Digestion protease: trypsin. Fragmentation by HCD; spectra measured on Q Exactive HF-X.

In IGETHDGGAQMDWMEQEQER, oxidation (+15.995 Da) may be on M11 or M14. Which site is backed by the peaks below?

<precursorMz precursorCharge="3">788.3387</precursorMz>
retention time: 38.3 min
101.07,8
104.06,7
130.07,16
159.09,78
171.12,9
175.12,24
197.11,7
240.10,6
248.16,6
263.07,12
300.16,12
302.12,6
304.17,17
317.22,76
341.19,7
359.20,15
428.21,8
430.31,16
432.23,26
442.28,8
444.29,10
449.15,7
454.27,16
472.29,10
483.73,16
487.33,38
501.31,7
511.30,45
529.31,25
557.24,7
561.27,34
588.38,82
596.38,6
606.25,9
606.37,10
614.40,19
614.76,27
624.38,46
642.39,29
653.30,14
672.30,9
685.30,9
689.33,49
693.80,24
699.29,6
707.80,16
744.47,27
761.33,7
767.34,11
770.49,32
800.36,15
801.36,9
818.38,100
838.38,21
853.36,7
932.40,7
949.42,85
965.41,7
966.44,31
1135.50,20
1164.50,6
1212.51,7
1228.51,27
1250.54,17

The peptide is IGETHDGGAQM[+15.9949]DWMEQEQER, with the modification on M11. A fit to b12(2+) at 614.76, y8 at 1135.50 and b12 at 1228.51 is obtained with M11 and not with M14.

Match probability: 0.99
Annotated peaks: 101.07 (imm. Q), 104.06 (imm. M), 159.09 (imm. W), 171.12 (b2), 175.12 (y1), 263.07 (internal M[+15.9949]D), 300.16 (b3), 302.12 (internal DW), 304.17 (y2), 432.23 (y3), 449.15 (internal M[+15.9949]DW), 483.73 (b10(2+)), 557.24 (b11(2+)), 561.27 (y4), 606.25 (b12-NH3(2+)), 614.76 (b12(2+)), 653.30 (b6), 672.30 (y5-NH3), 689.33 (y5), 699.29 (y10(2+)), 707.80 (b13(2+)), 767.34 (b8), 800.36 (y6-H2O), 801.36 (y6-NH3), 818.38 (y6), 838.38 (b9), 949.42 (y7), 966.44 (b10), 1135.50 (y8), 1164.50 (b12-CH4SO), 1228.51 (b12), 1250.54 (y9)